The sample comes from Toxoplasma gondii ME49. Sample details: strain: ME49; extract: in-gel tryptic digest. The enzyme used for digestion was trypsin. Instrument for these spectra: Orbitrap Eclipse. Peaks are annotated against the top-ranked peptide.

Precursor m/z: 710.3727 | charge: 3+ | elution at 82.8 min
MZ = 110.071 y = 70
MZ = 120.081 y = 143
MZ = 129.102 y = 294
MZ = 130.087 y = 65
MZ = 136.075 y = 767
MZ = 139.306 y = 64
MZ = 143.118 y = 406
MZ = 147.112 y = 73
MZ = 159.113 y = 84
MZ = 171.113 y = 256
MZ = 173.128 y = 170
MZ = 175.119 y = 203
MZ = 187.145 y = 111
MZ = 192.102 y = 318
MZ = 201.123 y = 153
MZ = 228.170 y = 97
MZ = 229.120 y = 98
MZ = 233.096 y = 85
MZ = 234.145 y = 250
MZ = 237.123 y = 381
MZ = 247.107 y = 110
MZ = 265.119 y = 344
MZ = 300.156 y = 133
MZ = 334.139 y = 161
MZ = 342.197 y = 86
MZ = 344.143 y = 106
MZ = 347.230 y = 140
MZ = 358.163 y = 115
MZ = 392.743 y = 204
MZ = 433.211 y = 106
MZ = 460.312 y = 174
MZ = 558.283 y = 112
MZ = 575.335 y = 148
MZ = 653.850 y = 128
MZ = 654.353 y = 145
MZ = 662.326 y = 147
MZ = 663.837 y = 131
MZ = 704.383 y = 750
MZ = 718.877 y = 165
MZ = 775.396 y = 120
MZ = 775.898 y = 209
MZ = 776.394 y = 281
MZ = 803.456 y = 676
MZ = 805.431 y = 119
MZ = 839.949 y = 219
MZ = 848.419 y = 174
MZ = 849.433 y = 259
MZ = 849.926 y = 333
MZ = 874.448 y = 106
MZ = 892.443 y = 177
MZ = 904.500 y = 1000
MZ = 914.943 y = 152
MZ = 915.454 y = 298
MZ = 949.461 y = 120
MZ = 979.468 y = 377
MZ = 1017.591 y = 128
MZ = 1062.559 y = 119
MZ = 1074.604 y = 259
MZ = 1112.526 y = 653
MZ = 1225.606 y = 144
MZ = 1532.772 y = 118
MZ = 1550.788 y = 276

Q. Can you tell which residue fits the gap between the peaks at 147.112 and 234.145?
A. The residue matching the gap of 87.033 is serine (S), residue mass 87.032.

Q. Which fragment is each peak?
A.
129.102 → y1-H2O
130.087 → y1-NH3
136.075 → imm(Y)
143.118 → int. GL-CO
147.112 → y1
171.113 → int. GL
173.128 → int. TV-CO
201.123 → int. TV
228.170 → int. VK
229.120 → int. VE
234.145 → y2
237.123 → a2
247.107 → b2-H2O
265.119 → b2
334.139 → b3-H2O
344.143 → int. VED
347.230 → y3
358.163 → int. EDI
433.211 → b4-H2O
460.312 → y4
575.335 → y5
653.850 → y12-H2O 2+
654.353 → y12-NH3 2+
663.837 → b12 2+
704.383 → y6
775.898 → y14 2+
776.394 → y14 2+ isotope
803.456 → y7
839.949 → y15 2+
892.443 → b8
904.500 → y8
1017.591 → y9
1074.604 → y10
1112.526 → b10
1225.606 → b11
1532.772 → y14-H2O
1550.788 → y14

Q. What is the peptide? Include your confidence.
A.
1. YTSVKPESYGLTVEDILSK, probability 99%

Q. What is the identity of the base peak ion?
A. Assignment for m/z 904.500: y8, i.e. the last 8 residues (TVEDILSK), charge 1+.

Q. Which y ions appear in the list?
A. y1, y2, y3, y4, y5, y6, y7, y8, y9, y10, y14 and y15.

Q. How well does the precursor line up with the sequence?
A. From the calculated m/z, 710.3719, an error of +1.1 ppm follows.

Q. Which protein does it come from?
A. Zinc finger, zz type domain-containing protein (TGME49_219150, S8EQV9), residues 753 to 771.